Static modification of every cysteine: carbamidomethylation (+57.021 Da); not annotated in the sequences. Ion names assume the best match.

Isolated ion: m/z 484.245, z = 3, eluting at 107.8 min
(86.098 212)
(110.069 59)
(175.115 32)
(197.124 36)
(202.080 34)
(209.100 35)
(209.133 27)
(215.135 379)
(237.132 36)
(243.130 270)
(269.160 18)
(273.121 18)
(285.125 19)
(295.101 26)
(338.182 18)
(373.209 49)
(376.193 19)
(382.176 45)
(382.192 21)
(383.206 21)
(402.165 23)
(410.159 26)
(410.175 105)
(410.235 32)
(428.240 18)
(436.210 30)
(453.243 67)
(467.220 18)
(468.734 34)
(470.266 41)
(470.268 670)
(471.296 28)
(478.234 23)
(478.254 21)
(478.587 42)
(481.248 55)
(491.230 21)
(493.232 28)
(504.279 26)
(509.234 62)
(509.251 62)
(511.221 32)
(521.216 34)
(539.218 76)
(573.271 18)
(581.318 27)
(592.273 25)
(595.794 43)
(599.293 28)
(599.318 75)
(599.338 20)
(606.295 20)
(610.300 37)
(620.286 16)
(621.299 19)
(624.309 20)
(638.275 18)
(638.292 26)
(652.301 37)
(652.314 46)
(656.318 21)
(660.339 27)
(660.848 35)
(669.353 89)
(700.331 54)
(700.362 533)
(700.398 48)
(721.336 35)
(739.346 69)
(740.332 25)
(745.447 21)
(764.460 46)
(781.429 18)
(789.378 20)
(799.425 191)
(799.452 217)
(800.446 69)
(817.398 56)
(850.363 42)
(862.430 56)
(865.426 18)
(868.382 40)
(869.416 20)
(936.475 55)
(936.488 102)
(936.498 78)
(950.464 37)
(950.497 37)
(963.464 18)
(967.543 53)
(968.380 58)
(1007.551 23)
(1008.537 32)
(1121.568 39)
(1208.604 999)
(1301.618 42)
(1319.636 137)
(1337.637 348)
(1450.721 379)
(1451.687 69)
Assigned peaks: {"y1": 175.115, "y4": 470.268, "y5": 599.318, "y6": 700.362, "y7": 799.425, "y8": 936.488, "y10": 1121.568, "y11": 1208.604, "y12": 1337.637, "b2": 243.130, "b6": 652.301, "b7^2+": 376.193, "b9^2+": 491.230, "y4-17": 453.243, "y7-18": 781.429, "y11-18^2+": 595.794, "y12-18": 1319.636, "b9-18": 963.464, "a2": 215.135, "a6": 624.309, "precursor-18^3+": 478.234, "precursor": 1450.721, "int(SN)": 202.080, "int(AH)": 209.100, "int(HV)": 237.132, "int(HVT)": 338.182, "int(SNAH)": 410.175, "int(HVTE)": 467.220, "Imm-L/I": 86.098, "Imm-H": 110.069}
Proposed sequence: LESNAHVTEPPTR
Chance of being right: 0.99
Modified residues: none
Elemental formula: C61H99N19O22
Bond coverage: 9 of 12
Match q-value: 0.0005
Residues whose order the peaks leave open: N4-A5, P10-T12

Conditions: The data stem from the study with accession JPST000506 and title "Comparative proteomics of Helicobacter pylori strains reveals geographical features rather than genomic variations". Sample details: organism: Helicobacter pylori. Cleaved with trypsin.